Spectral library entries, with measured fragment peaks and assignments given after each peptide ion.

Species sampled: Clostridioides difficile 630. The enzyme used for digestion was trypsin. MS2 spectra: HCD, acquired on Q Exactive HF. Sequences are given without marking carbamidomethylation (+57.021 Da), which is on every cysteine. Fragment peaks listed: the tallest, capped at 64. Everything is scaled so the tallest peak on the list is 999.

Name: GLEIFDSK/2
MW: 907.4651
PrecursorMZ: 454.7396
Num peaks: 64
101.0714 20
102.0556 85 imm. E
110.0716 163
120.0810 305 imm. F
129.0659 34
129.1025 308 y1-H2O
130.0865 156 y1-NH3
131.1181 16
133.0433 39
143.1181 999 a2
147.1131 206 y1
157.1338 277
171.1131 248 b2
175.1198 57
185.1284 47
196.1449 43
197.1286 145
199.1806 94
214.1555 47
215.1394 175 int LE-CO
216.1336 76 y2-H2O
224.1395 33
225.1235 47 int LE-H2O
227.1756 38
233.1657 31
234.1193 19
234.1451 451 y2
242.1497 57
243.1335 109 int LE
248.6240 17 y4^2+
251.1510 35
260.1971 55
263.1026 65 int FD
300.1566 49 b3
331.1617 36 y3-H2O
335.1354 18
349.1717 194 y3
350.1344 36 int FDS
362.1835 20
372.1833 20
376.1869 18 int IFD
389.2493 75
468.2412 80
478.2303 40 y4-H2O
490.2994 206
496.2405 257 y4
511.2313 33
539.2275 20
580.3068 44
598.3548 33
609.3254 170 y5
648.2877 17
676.2827 70
696.3118 16
720.3580 110 y6-H2O
738.3679 258 y6
741.3849 34
753.3384 43
758.3827 34
789.3701 42
798.4145 138
872.4070 18
900.4114 20
935.4740 51
Confidence in the match: 99%

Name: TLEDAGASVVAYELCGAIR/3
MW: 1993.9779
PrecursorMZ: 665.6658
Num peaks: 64
101.0714 97
102.0558 51 imm. E
120.0811 145
129.1026 144
136.0760 999 imm. Y
143.1181 169 int VA-CO
171.1133 45 int VA
171.1496 58 int VV-CO
175.1191 343 y1
183.1129 46
183.1494 843
187.1442 793 a2
197.1280 44 b2-H2O
199.1448 44 int VV
201.1242 92
207.1128 244 int AY-CO
211.1442 999
215.1397 322 b2
226.1187 187
229.1189 99
235.1087 125 int AY
265.1184 104 int YE-CO
288.2041 139 y2
289.0966 94 int CGA
293.1145 175 int YE
305.9773 47
310.2123 745
325.1889 102
359.2425 44 y3
364.1562 51
381.2867 111
409.2807 352
413.7018 105
416.2615 537 y4
426.1632 43
459.2137 59 b4
472.2403 56
483.2217 55
522.3636 101
523.3734 48
533.3065 43
576.2918 856 y5
640.2900 105 b7-H2O
658.3079 111 b7
661.3638 476
689.3758 903 y6
727.3234 201 b8-H2O
745.3373 101 b8
755.3548 180
800.4029 142 y7-H2O
808.4316 783
818.4187 721 y7
826.3978 262
844.4033 106 b9
921.5159 585
925.4644 49 b10-H2O
965.4904 54
981.4807 803 y8
996.5045 49 b11-H2O
1020.5861 501
1052.5194 819 y9
1119.6553 416
1151.5891 213 y10
1328.7031 45
Confidence in the match: 99%

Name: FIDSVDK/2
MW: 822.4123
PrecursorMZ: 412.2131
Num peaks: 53
103.0553 42
110.0718 173
120.0812 999 imm. F
120.0892 16
127.0864 20
129.1026 186 y1-H2O
130.0867 104 y1-NH3
136.0759 84
143.1176 11
147.1130 195 y1
155.0814 25
156.0772 51
159.1132 20 int SV-CO
169.1346 17
175.0714 27 int DS-CO
175.1193 10
187.1081 13 int SV
193.0973 12
203.0666 45 int DS
226.1187 41
233.1652 447 a2
238.1292 23
244.1304 40 y2-H2O
245.1128 12 y2-NH3
248.1151 129
248.1462 11
251.1028 68
261.1605 27 b2
262.1400 289 y2
266.1248 235
266.1608 113
279.0781 11
284.1316 110
284.1723 159
298.1397 11 int IDS-H2O
302.1348 31 int DSV
305.9922 24
316.1505 30 int IDS
355.2053 13
359.1823 20
359.2664 24
361.2087 65 y3
377.1934 83
394.2191 34
417.1637 32 int DSVD
448.2407 123 y4
486.2961 11
513.3531 39
545.2582 36 y5-H2O
546.2861 25
563.2678 390 y5
626.4332 20
676.3518 126 y6
Confidence in the match: 99%

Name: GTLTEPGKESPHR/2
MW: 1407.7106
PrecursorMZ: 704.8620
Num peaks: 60
100.8274 42
129.1028 64
130.0864 11
131.0809 10 a2
159.0766 39 b2
175.1185 110 y1
187.1438 13 int TL-CO
197.1280 47 int TL-H2O
201.0849 11
211.2141 38
211.2373 17
213.0860 13 int TE-H2O
215.1400 34 int TL
231.0979 36 int TE
244.1658 13 a3
254.1505 126 b3-H2O
272.1620 14 b3
283.1762 40 int PGK
298.1772 15
310.1805 12
333.1921 15
337.1874 22
353.1466 18
355.1978 101 b4-H2O
371.1580 38
373.2094 76 b4
403.3883 10
408.2096 18
409.2281 41 y3
412.2206 14 int EPGK
439.2155 13
445.7351 12 y8-NH3^2+
454.2407 283 y8^2+
456.2456 11
466.2303 54
474.2575 14 a5
484.2422 62 b5-H2O
496.2647 92 y4
502.2441 16 b5
509.7584 49 y9-H2O^2+
569.2855 40 y10^2+
625.3053 63 y5
625.8291 46 y11^2+
626.3223 22
641.3269 18
674.7624 12
687.3078 14
688.2965 16
695.8599 48 p-H2O^2+
733.3595 16
753.3976 13 y6
810.4254 86 y7
811.4116 13
890.4481 48 y8-NH3
907.2659 20
907.4747 999 y8
907.6837 16
1036.5201 142 y9
1094.9010 10
1137.5636 135 y10
Confidence in the match: 99%

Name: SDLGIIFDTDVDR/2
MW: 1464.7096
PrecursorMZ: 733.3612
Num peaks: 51
109.9033 35
120.0813 326 imm. F
129.1027 44
130.0853 37
136.0762 321
143.1186 48 int LG-CO
143.3248 27
147.1130 43
157.0613 38
171.1122 49 int LG
175.1192 294 y1
185.2574 30
191.1172 57
199.1807 444
201.1233 64
203.0665 36 b2
215.1390 40
227.1755 382
260.0872 42
284.1974 57 int LGI
298.1399 50 b3-H2O
298.2130 129
305.9888 164
307.1445 64
314.1361 38
316.1492 74 b3
319.4189 35
327.1676 54
355.1614 57 b4-H2O
373.1720 410 b4
389.2138 200 y3
458.2586 148 a5
468.2401 49 b5-H2O
471.2870 35
486.2582 167 b5
535.2538 46
586.2914 36
605.2922 309 y5
634.3203 36
635.3278 44
659.0956 36
720.3194 268 y6
867.3877 612 y7
980.4669 999 y8
1019.5073 50
1020.5311 235
1093.5515 46 y9
1150.5754 242 y10
1167.6000 110
1237.6259 49
1238.6254 168
Confidence in the match: 99%